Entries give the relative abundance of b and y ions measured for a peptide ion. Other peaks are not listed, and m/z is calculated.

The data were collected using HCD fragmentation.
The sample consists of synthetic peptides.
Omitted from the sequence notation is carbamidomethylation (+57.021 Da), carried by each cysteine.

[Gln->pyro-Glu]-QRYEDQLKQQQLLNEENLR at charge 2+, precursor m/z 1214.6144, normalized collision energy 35
175.119 26 y1
268.140 11 b2
288.203 5 y2
402.246 14 y3
531.289 16 y4
560.246 13 b4
660.331 7 y5
675.273 100 b5
774.374 10 y6
887.458 6 y7
1000.542 7 y8
1044.511 16 b8
1128.601 8 y9
1172.569 5 b9
1256.659 13 y10
1384.718 14 y11
1428.687 6 b11
1512.813 9 y12
1753.956 30 y14
1868.982 6 y15

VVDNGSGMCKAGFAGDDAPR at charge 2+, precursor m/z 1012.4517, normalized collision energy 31
175.119 10 y1
199.144 8 b2
272.172 29 y2
314.171 10 b3
343.209 100 y3
458.236 55 y4
552.775 4 y11++
572.267 4 b6
573.263 4 y5
629.289 6 b7
630.284 27 y6
698.311 4 y13++
701.321 35 y7
726.822 8 y14++
760.329 4 b8
770.338 10 y15++
798.848 18 y16++
848.390 20 y8
855.870 45 y17++
905.411 75 y9
913.383 31 y18++
962.917 12 y19++
976.448 75 y10
1048.455 8 b10
1104.543 22 y11
1119.492 14 b11
1264.574 29 y12
1395.614 6 y13
1452.636 14 y14
1539.668 6 y15
1566.667 6 b16
1596.689 6 y16

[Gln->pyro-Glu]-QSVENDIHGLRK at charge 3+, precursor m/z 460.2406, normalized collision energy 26
199.071 4 b2
298.140 5 b3
303.214 1 y2
305.693 7 y5++
362.235 13 y6++
419.748 16 y7++
427.182 2 b4
473.319 12 y4
476.770 64 y8++
541.291 100 y9++
590.825 13 y10++
610.378 11 y5
723.462 2 y6

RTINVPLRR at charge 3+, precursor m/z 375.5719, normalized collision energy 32
175.119 81 y1
186.124 3 b3++
243.145 2 b4++
258.156 11 b2
271.182 22 y4++
320.716 5 y5++
331.220 2 y2
371.240 39 b3
377.738 4 y6++
434.280 9 y7++
444.304 5 y3
475.798 8 b8++
484.804 42 y8++
485.283 100 b4
541.357 30 y4
584.352 12 b5
640.425 2 y5
754.468 2 y6
794.488 3 b7

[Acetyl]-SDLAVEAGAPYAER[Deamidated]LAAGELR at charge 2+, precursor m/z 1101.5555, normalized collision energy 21
175.119 3 y1
288.203 4 y2
358.161 4 b3
417.246 2 y3
429.198 33 b4
474.267 13 y4
528.266 35 b5
545.304 10 y5
616.341 11 y6
657.309 29 b6
728.346 36 b7
785.368 50 b8
856.405 49 b9
886.510 7 y8
887.460 6 y17++
1015.553 3 y9
1086.590 6 y10
1346.706 100 y12
1417.743 14 y13
1474.765 29 y14
1545.802 12 y15
1586.770 4 b15
1674.845 9 y16

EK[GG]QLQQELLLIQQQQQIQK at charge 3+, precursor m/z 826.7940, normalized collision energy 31
147.113 57 y1
275.171 55 y2
371.198 10 b5++
372.188 27 b2
388.255 37 y3
499.749 51 b7++
500.246 40 b3
516.314 36 y4
556.291 63 b8++
612.833 44 b9++
613.330 51 b4
644.373 43 y5
669.375 27 b10++
741.389 29 b5
772.431 70 y6
869.448 26 b6
900.490 84 y7
998.490 42 b7
1028.548 100 y8
1111.574 57 b8
1141.632 83 y9
1224.658 41 b9
1254.716 40 y10
1337.742 38 b10
1367.801 20 y11

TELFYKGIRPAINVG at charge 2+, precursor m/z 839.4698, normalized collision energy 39
175.108 2 y2
231.098 100 b2
344.182 33 b3
491.250 3 b4
570.325 5 y6
638.856 2 b11++
726.426 5 y7
752.420 1 b13++
839.510 5 y8
896.531 34 y9
1024.626 28 y10
1187.690 30 y11
1334.758 15 y12
1447.842 5 y13
1503.832 1 b13

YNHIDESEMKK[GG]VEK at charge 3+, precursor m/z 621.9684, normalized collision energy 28
147.113 22 y1
276.155 7 y2
278.114 19 b2
373.232 5 y5++
375.224 5 y3
415.172 28 b3
438.752 33 y6++
528.257 10 b4
546.790 21 y8++
611.311 18 y9++
617.362 17 y4
643.283 9 b5
668.824 39 y10++
725.366 65 y11++
745.457 15 y5
772.326 8 b6
793.896 100 y12++
850.917 18 y13++
859.396 20 b13++
876.497 10 y6
988.401 11 b8
1336.641 7 y10

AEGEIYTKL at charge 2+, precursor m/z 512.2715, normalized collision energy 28
132.102 20 y1
201.087 58 b2
258.108 9 b3
260.197 17 y2
361.245 17 y3
387.151 11 b4
524.308 29 y4
637.392 26 y5
764.346 4 b7
766.435 4 y6
823.456 100 y7
892.441 4 b8
952.499 9 y8

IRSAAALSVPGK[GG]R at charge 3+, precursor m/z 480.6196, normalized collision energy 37
175.119 7 y1
270.192 1 b2
286.169 19 y4++
357.224 1 b3
385.730 1 b8++
417.257 4 y2
428.262 1 b4
474.278 11 y3
499.299 9 b5
570.336 33 b6
571.331 100 y4
670.399 4 y5
683.420 11 b7
757.432 7 y6
770.452 18 b8
869.520 2 b9
870.516 1 y7

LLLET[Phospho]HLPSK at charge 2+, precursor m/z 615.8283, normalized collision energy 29
147.113 28 y1
227.175 100 b2
234.145 13 y2
331.198 99 y3
340.259 10 b3
444.282 14 y4
502.744 69 y8++
559.286 58 y9++
581.341 18 y5
762.355 7 y6
787.375 14 b6
891.397 18 y7
900.459 28 b7
1004.481 77 y8
1117.565 8 y9

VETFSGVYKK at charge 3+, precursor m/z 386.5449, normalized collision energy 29
147.113 26 y1
219.639 1 y3++
229.118 27 b2
275.208 26 y2
297.684 1 y5++
330.166 2 b3
341.200 7 y6++
414.734 15 y7++
438.271 36 y3
465.258 14 y8++
529.779 3 y9++
537.340 7 y4
594.361 34 y5
681.393 100 y6
828.461 27 y7
929.509 2 y8